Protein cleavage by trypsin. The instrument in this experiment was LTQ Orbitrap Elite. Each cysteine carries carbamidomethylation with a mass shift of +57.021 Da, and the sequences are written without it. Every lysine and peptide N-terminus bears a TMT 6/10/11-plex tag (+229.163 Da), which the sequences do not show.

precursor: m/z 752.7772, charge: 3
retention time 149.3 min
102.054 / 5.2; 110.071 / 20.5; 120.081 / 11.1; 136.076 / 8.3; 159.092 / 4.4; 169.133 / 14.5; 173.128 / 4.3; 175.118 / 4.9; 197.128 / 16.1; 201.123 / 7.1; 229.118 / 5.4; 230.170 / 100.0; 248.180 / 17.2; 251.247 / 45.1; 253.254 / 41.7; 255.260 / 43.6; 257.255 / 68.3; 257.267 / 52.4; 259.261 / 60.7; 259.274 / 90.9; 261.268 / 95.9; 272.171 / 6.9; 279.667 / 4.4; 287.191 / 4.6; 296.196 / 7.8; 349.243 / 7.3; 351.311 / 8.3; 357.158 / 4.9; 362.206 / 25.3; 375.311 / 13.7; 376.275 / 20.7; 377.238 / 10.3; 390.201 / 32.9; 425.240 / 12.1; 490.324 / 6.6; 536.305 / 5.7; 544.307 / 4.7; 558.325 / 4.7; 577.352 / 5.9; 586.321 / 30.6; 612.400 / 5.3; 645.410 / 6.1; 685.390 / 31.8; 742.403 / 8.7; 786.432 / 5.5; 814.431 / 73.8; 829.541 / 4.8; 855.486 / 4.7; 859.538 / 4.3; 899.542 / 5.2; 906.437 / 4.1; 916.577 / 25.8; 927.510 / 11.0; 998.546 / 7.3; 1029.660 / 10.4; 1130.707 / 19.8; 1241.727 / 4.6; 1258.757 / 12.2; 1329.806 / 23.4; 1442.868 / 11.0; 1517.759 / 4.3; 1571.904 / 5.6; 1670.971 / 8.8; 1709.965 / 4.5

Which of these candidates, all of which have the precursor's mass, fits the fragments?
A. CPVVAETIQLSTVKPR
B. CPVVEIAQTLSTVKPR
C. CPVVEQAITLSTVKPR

B.

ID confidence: 99%
Annotated peaks: y1 +R = 175.118; y2 +P = 272.171; y5 +TVK = 829.541; y6 +S = 916.577; y7 +L = 1029.660; y8 +T = 1130.707; y9 +Q = 1258.757; y10 +A = 1329.806; y11 +I = 1442.868; y12 +E = 1571.904; y13 +V = 1670.971; b1 +C = 390.201; b3 +PV = 586.321; b4 +V = 685.390; b5 +E = 814.431; b6 +I = 927.510; b7 +A = 998.546; y3-NH3 = 612.400; y6-NH3 = 899.542; y9-NH3 = 1241.727; a1 = 362.206; a3 = 558.325; a5 = 786.432; PVV internal = 296.196; PVVE internal = 425.240; STVK internal = 645.410; Imm-E = 102.054; tag ion = 230.170